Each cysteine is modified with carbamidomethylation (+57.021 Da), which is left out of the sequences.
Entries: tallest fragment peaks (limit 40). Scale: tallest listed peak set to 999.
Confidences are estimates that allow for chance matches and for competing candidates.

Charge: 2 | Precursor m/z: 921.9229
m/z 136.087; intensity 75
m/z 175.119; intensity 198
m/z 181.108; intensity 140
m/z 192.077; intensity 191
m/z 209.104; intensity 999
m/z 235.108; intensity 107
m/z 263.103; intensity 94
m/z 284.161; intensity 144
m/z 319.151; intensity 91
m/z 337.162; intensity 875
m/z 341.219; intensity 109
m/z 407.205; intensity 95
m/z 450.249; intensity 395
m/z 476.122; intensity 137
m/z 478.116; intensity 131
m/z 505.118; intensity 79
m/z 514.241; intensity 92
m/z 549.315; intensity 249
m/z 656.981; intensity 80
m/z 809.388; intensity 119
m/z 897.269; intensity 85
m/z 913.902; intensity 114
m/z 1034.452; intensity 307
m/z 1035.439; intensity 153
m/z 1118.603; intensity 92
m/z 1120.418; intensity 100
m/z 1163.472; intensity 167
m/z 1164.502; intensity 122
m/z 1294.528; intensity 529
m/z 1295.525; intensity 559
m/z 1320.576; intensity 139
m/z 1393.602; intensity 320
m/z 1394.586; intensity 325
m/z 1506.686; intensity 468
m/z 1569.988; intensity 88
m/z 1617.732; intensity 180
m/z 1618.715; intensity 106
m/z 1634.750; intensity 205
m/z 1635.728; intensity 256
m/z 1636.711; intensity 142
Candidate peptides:
* AHQLVMEGYNWSHDR - almost certain
Modifications: none
Share of listed intensity explained: 68%
Neutral mass: 1841.831 Da
Residues whose order the peaks leave open: A1-H2, G8-W11, S12-D14
Interpreted peaks: 175.119: y1, 514.241: y4, 1034.452: y8, 1163.472: y9, 1294.528: y10, 1393.602: y11, 1506.686: y12, 1634.750: y13, 209.104: b2, 337.162: b3, 450.249: b4, 549.315: b5, 809.388: b7, 1617.732: y13-NH3, 319.151: b3-H2O, 181.108: a2, 341.219: int(QLV), 1295.525: y10+i

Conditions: Apparently 1 µg total protein injected on a Q Exactive with a 12 cm column at room temperature; acetic acid may have been used in extraction. Proteolysis was carried out with trypsin. Fragmentation was carried out by HCD.